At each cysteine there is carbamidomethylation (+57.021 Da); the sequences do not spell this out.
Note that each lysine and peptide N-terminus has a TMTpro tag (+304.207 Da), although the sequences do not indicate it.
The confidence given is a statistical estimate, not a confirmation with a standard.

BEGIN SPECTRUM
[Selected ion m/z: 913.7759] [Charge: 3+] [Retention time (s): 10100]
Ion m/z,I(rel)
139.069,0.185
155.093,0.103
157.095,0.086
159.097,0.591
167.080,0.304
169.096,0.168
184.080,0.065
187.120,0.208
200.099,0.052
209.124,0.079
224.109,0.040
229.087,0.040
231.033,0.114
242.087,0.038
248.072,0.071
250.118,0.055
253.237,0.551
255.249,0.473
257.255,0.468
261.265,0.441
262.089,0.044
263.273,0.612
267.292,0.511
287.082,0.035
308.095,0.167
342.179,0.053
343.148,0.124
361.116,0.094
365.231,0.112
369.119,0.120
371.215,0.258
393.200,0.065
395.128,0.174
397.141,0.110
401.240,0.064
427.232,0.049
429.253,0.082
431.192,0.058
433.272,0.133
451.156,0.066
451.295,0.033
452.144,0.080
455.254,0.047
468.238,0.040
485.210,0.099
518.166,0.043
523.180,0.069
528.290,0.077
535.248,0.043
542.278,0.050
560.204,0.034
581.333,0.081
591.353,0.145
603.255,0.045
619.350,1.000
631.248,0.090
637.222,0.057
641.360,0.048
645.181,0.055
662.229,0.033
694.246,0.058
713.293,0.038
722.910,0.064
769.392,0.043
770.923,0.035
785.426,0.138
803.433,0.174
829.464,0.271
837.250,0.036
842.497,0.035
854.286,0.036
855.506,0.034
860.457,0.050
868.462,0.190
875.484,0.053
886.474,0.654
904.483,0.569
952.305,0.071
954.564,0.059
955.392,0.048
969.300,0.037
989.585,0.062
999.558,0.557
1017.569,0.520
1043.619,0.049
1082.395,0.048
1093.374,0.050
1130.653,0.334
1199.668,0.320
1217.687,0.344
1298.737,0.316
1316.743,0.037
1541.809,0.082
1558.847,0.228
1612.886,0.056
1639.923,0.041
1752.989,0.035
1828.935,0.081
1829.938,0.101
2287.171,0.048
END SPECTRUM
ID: GAWPSTLLSVQNVIDCGNAGSCE (confidence 0.99)
Mods: only the fixed ones; Molecular formula: C109[13C]7H184N30[15N]2O40S2; Share of listed intensity explained: 43%; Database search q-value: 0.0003; Protein match: Cathepsin Z (ctsz, Q9EPP7); Residues: 113-135; Organism: Cricetulus griseus; Precursor neutral mass: 2738.306 Da; Termini: one end was not made by the enzyme
Interpreted peaks: 308.095 = y2, 395.128 = y3, 452.144 = y4, 523.180 = y5, 637.222 = y6, 694.246 = y7, 854.286 = y8, 969.300 = y9, 1082.395 = y10, 433.272 = b2, 619.350 = b3, 803.433 = b5, 904.483 = b6, 1017.569 = b7, 1130.653 = b8, 1217.687 = b9, 1316.743 = b10, 1558.847 = b12, 837.250 = y8-NH3, 785.426 = b5-H2O, 886.474 = b6-H2O, 999.558 = b7-H2O, 1199.668 = b9-H2O, 1298.737 = b10-H2O, 1541.809 = b12-NH3, 1639.923 = b13-H2O, 1752.989 = b14-H2O, 591.353 = a3, 248.072 = internal SC, 342.179 = internal VQN

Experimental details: Organism of origin: Cricetulus griseus. Sample conditions: run type: fraction series; strain: CHO-K1 GS; material: cells; extract: tryptic peptides, high pH reversed-phase fraction; fraction: fraction 3. enzyme=trypsin. The instrument was timsTOF Pro.